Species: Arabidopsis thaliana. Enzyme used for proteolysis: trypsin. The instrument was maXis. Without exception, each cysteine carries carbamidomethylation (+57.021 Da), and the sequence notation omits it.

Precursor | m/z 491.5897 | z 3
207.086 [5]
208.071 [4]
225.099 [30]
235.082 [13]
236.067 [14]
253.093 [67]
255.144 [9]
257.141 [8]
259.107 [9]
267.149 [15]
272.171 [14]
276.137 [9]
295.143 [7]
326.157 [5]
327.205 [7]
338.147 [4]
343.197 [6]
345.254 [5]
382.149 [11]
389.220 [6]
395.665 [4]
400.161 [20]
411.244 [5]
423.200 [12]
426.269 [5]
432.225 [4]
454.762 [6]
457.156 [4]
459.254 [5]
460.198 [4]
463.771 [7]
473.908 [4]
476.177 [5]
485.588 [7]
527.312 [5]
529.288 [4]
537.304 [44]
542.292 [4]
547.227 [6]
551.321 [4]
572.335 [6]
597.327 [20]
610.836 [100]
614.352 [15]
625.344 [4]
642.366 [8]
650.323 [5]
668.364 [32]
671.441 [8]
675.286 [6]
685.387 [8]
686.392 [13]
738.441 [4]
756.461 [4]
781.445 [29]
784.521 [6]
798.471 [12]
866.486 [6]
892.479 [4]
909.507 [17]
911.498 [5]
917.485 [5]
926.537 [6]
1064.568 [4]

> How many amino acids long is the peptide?
11 residues.

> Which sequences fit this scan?
DHFFQLAWRPR [firm]

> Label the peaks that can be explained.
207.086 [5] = unknown
208.071 [4] = unknown
225.099 [30] = a2
235.082 [13] = b2-18
236.067 [14] = unknown
253.093 [67] = b2
255.144 [9] = y2-17
257.141 [8] = unknown
259.107 [9] = unknown
267.149 [15] = int(FF-28)
272.171 [14] = y2
276.137 [9] = unknown
295.143 [7] = int(FF)
326.157 [5] = unknown
327.205 [7] = unknown
338.147 [4] = b5^2
343.197 [6] = y5^2
345.254 [5] = unknown
382.149 [11] = b3-18
389.220 [6] = int(FQL)
395.665 [4] = unknown
400.161 [20] = b3
411.244 [5] = y3-17
423.200 [12] = int(FFQ)
426.269 [5] = unknown
432.225 [4] = unknown
454.762 [6] = unknown
457.156 [4] = unknown
459.254 [5] = unknown
460.198 [4] = unknown
463.771 [7] = y7^2
473.908 [4] = unknown
476.177 [5] = unknown
485.588 [7] = prec-18^3
527.312 [5] = int(LAWR)
529.288 [4] = unknown
537.304 [44] = y8^2
542.292 [4] = unknown
547.227 [6] = b4
551.321 [4] = unknown
572.335 [6] = unknown
597.327 [20] = y4-17
610.836 [100] = y9^2
614.352 [15] = y4
625.344 [4] = unknown
642.366 [8] = unknown
650.323 [5] = unknown
668.364 [32] = y5-17
671.441 [8] = unknown
675.286 [6] = b5
685.387 [8] = y5
686.392 [13] = unknown
738.441 [4] = unknown
756.461 [4] = unknown
781.445 [29] = y6-17
784.521 [6] = unknown
798.471 [12] = y6
866.486 [6] = unknown
892.479 [4] = unknown
909.507 [17] = y7-17
911.498 [5] = unknown
917.485 [5] = unknown
926.537 [6] = y7
1064.568 [4] = unknown

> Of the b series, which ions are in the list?
b2, b3, b4 and b5.